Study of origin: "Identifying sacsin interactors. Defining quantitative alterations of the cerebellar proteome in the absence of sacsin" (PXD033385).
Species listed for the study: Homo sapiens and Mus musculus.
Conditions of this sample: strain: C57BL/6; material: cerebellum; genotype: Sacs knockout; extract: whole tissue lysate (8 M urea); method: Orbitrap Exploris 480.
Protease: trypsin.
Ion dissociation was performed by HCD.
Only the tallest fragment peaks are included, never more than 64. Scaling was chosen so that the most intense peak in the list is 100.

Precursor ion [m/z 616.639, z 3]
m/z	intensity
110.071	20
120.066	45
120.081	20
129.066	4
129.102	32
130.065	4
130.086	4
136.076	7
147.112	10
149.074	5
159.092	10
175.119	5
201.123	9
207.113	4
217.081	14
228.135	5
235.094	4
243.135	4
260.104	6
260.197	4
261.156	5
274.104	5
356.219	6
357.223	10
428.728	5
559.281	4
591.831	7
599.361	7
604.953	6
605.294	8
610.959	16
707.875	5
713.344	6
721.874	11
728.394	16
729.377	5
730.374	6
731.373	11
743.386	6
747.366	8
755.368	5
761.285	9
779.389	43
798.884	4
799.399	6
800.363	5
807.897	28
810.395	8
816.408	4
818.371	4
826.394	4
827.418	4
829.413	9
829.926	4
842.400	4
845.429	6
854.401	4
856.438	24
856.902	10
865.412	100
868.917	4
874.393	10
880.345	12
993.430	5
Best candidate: ISRLEEQLGRMENGDT
P(correct): 0.90
Modifications: none; Formula: C74H126N24O29S; Calculated monoisotopic mass: 1846.8843 Da; Share of listed intensity explained: 26%; Bonds covered: 9 of 15; Precursor neutral mass: 1846.895 Da; Residues whose order the peaks leave open: I1-S2, L4-E5, L8-R10, M11-E12, N13-G14
Interpreted peaks: 120.07 is y1; 235.09 is y2; 201.12 is b2; 357.22 is b3; 599.36 is b5; 728.39 is b6; 856.44 is b7; 428.73 is b7^2; 591.83 is b10^2; 721.87 is b12^2; 217.08 is y2-H2O; 274.10 is y3-H2O; 798.88 is b14-NH3^2; 610.96 is precursor-NH3^3